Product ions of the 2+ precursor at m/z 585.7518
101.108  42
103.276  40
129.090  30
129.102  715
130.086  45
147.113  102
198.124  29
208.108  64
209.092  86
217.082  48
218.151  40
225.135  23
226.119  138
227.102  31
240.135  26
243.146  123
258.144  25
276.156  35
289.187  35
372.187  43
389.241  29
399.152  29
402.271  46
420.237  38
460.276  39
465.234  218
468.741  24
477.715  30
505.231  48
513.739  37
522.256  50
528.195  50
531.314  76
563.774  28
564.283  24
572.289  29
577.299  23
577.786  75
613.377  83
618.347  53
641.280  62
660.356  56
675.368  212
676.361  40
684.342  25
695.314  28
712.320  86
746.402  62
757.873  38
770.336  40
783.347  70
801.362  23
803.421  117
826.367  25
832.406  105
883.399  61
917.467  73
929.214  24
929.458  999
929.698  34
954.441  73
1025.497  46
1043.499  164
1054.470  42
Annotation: 147.11 (y_1 +K), 564.28 (y_4 +DC(pam)K), 695.31 (y_5 +M), 826.37 (y_6 +M), 883.40 (y_7 +G), 477.72 (y_8^2+ +A), 217.08 (b_2 +TD), 129.10 (y_1-H2O), 130.09 (y_1-NH3), 101.11 (K immonium)
Candidates, best first: {"TDAGMMDC(pam)KK": "40%", "other": "60%"}

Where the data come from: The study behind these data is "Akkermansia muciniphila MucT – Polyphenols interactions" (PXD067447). Species of origin: Akkermansia muciniphila ATCC BAA-835. Sample conditions: strain: MucT (ATCC BAA-835); material: cells; medium: basal medium; treatment: vehicle control; time: 12 h. For digestion, trypsin was used. Instrument: Orbitrap Exploris 480 (fragmentation by HCD).